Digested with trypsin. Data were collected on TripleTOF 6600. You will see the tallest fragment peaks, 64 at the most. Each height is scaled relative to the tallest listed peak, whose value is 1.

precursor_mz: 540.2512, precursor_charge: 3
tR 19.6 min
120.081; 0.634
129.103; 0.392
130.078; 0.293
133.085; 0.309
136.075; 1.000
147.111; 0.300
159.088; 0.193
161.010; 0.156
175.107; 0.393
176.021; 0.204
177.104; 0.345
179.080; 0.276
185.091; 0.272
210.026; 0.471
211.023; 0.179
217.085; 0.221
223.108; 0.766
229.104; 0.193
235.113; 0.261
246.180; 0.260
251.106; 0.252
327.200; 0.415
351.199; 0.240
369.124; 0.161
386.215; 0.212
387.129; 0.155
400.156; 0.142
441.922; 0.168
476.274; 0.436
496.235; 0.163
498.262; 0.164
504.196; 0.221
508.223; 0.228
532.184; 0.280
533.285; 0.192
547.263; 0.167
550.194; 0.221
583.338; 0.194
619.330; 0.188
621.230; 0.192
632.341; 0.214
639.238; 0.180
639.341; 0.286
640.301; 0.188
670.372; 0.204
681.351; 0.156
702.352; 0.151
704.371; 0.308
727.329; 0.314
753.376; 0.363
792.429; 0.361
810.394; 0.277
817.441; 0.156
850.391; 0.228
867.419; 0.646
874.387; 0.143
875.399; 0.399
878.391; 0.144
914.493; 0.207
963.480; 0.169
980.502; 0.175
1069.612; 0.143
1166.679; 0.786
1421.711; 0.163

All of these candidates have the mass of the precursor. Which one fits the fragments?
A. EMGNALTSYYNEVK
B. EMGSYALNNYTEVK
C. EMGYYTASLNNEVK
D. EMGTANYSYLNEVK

B = EMGSYALNNYTEVK. A count of matched b and y ions gives 2 for A, 8 for B, 2 for C and 2 for D.

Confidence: confident, 99%
Assignments: imm(Y) 136.075; y7 867.419; y4 476.274; y1-H2O 129.103; y6 753.376; y1 147.111; y5 639.341; y2 246.180; y7-NH3 850.391; b5-H2O 550.194; b6-H2O 621.230; b6 639.238; y8 980.502; y8-NH3 963.480; b4-H2O 387.129